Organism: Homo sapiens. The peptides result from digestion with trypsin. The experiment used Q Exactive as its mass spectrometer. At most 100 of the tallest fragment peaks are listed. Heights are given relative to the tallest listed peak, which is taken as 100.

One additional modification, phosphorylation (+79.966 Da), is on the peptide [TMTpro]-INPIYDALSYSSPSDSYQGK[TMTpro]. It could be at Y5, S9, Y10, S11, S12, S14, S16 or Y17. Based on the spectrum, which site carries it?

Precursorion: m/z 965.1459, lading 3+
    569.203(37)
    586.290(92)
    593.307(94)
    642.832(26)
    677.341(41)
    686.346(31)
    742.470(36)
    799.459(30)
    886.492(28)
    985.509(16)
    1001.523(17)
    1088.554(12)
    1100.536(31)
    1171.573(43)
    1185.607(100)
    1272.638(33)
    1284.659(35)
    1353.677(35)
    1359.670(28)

It is Y5, and not S9, that fits b(6) at 1100.536, b(7) at 1171.573 and b(8) at 1284.659. Ion(s) b(6) at 1100.536, b(7) at 1171.573 and b(8) at 1284.659: match for Y5, no match for Y10. Modification at Y5 explains b(6) at 1100.536, b(7) at 1171.573 and b(8) at 1284.659; modification at S11 does not. Site assignment: Y5 ([TMTpro]-INPIY[Phospho]DALSYSSPSDSYQGK[TMTpro]).

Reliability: 0.99
Explained peaks: internal PIY[Phospho]D at 569.203; y(8)(2+) at 593.307; y(4) at 799.459; y(5) at 886.492; b(5) at 985.509; y(6) at 1001.523; y(7) at 1088.554; b(6) at 1100.536; b(7) at 1171.573; y(8) at 1185.607; y(9) at 1272.638; b(8) at 1284.659; b(9)-H2O at 1353.677; y(10) at 1359.670